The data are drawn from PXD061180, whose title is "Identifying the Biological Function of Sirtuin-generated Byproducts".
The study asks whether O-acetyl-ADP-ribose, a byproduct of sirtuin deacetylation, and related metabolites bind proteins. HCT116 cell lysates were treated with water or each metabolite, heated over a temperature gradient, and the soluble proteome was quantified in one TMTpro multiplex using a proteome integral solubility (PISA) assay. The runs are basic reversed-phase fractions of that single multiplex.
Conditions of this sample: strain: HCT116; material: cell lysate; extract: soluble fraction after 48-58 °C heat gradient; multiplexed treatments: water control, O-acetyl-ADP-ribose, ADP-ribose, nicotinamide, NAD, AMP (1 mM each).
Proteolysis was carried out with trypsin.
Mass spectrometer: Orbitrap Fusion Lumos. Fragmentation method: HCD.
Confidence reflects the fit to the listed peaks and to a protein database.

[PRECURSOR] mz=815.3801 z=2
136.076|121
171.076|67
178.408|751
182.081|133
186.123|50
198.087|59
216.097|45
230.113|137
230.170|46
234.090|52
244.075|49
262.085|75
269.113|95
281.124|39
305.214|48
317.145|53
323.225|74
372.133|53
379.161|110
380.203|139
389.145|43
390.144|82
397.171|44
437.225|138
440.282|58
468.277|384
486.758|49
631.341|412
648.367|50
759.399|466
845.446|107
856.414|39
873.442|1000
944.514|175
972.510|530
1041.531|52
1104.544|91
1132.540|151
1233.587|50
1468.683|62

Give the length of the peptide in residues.
10 amino acid residues.

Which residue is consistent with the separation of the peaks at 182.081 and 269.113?
The interval measures 87.032 and matches serine (S), residue mass 87.032.

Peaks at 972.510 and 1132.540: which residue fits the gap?
The separation is 160.030, consistent with cysteine (C) with carbamidomethylation at residue mass 160.031.

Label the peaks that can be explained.
m/z 182.08: y1 +Y
m/z 269.11: y2 +S
m/z 397.17: y3 +Q
m/z 468.28: b1 +(tmtpro)-Y
m/z 631.34: b2 +Y
m/z 759.40: b3 +Q
m/z 873.44: b4 +N
m/z 972.51: b5 +V
m/z 1132.54: b6 +C(cam)
m/z 1233.59: b7 +T
m/z 379.16: y3-H2O
m/z 856.41: b4-NH3
m/z 440.28: a1
m/z 845.45: a4
m/z 944.51: a5
m/z 1104.54: a6
m/z 198.09: QS-H2O internal
m/z 216.10: QS internal
m/z 230.11: TQ internal
m/z 234.09: C(cam)T-CO internal
m/z 244.08: C(cam)T-H2O internal
m/z 262.09: C(cam)T internal
m/z 317.15: TQS internal
m/z 372.13: C(cam)TQ-H2O internal
m/z 390.14: C(cam)TQ internal
m/z 136.08: imm. Y
m/z 305.21: tag ion

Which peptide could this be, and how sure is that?
* (tmtpro)-YYQNVC(cam)TQSY (prob. 0.99)